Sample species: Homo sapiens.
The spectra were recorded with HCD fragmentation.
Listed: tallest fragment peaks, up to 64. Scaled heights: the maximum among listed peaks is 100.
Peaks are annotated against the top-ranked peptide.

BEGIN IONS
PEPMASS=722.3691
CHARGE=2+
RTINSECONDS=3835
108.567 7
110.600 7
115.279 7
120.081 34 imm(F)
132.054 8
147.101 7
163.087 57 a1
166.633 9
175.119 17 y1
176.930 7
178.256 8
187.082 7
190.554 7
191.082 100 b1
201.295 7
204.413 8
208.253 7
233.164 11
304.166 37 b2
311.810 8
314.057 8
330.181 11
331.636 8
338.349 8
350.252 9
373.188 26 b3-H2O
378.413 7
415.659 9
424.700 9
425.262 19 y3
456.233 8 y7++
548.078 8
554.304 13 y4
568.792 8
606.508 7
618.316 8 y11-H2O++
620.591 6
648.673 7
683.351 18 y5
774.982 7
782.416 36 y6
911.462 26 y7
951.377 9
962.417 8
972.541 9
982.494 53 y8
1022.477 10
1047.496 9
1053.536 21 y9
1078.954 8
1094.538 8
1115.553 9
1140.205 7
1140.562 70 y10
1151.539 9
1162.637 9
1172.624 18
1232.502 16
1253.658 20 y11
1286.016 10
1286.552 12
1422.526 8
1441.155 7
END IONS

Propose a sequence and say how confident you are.
- [+43.0058]-FLSAAEVEEHLR (confidence 0.99)

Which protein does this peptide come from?
Ketimine reductase mu-crystallin (CRYM, Q14894), residues 7 to 18.

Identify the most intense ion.
m/z 191.082 is due to b1, that is, the first residue (F), charge 1+.